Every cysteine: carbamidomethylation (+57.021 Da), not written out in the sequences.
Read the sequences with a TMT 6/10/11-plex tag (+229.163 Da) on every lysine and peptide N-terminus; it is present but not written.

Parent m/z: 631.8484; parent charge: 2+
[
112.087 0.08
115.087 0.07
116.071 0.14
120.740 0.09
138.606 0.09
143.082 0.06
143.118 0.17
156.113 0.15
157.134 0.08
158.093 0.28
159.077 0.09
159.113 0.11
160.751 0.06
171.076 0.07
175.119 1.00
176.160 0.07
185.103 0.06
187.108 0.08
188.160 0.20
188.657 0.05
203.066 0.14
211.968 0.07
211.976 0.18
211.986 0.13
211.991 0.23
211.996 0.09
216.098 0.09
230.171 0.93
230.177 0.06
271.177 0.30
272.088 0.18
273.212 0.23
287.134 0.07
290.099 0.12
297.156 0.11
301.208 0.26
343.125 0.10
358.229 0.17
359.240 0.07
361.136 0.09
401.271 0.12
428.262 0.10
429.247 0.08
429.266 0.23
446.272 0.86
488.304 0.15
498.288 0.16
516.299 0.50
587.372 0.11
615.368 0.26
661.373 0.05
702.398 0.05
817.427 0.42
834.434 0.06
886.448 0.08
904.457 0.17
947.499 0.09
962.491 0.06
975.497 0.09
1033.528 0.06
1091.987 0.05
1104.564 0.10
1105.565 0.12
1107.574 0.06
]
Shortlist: {"AGASVSDSAIR": "almost certain"}
Modifications: only the fixed ones
Molecular formula: C49[13C]4H92N15[15N]O19
Precursor error: -0.5 ppm
Explained intensity: 73%
Cleavages seen: 10 of 10
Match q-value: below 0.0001
From protein: LD07342p (mip130, Q9W542)
Protein positions: 22-32
Neutral mass: 1261.682 Da
Order not fixed by the main ion series: none
Ion assignments:
175.119,y1+
359.240,y3+
446.272,y4+
834.434,y8+
962.491,y10+
301.208,b1+
358.229,b2+
429.266,b3+
516.299,b4+
615.368,b5+
702.398,b6+
817.427,b7+
904.457,b8+
975.497,b9+
158.093,y1-NH3+
271.177,y2-NH3+
428.262,y4-H2O+
429.247,y4-NH3+
498.288,b4-H2O+
886.448,b8-H2O+
273.212,a1+
401.271,a3+
488.304,a4+
587.372,a5+
947.499,a9+
159.077,int. AS
159.113,int. SV-CO
187.108,int. SV
203.066,int. SD
216.098,int. GAS
272.088,int. SDS-H2O
290.099,int. SDS
361.136,int. SDSA
112.087,imm(R-NH3)
230.171,tag ion

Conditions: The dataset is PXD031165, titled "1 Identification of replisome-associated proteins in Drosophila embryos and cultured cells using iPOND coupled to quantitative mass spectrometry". This sample is of Drosophila melanogaster origin. Sample details: material: whole embryos; time: 3-5 h after egg laying (post-MZT); extract: iPOND streptavidin pull-down of EdU-labelled nascent chromatin; multiplexed conditions: EdU pulse and thymidine chase replicates. Digest: trypsin. MS2 fragmentation method: HCD.